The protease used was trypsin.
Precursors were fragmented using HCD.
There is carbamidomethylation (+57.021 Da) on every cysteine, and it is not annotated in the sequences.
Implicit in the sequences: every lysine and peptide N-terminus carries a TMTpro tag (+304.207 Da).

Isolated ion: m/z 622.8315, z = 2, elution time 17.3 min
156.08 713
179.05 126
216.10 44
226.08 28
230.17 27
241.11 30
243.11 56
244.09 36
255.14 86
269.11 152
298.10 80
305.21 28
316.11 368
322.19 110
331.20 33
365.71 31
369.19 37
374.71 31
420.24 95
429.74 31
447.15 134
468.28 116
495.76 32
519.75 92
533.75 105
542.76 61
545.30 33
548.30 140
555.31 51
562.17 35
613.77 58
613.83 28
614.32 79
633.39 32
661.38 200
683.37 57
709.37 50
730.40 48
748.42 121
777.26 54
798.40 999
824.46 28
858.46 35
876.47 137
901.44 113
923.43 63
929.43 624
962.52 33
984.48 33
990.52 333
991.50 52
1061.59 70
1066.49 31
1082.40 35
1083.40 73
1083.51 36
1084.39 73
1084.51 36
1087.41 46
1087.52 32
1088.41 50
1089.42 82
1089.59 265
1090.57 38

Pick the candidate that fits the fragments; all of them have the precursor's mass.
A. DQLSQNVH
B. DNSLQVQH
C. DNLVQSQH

The answer is A, DQLSQNVH.

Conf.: very high
Ion assignments:
156.08: y1
990.52: b6
1089.59: b7
661.38: b3
548.30: b2
876.47: b5
748.42: b4
420.24: b1
255.14: y2
614.32: parent-NH3 2+
1061.59: a7
730.40: b4-H2O
369.19: y3
858.46: b5-H2O
962.52: a6
633.39: a3
613.83: parent-H2O 2+
305.21: whole tag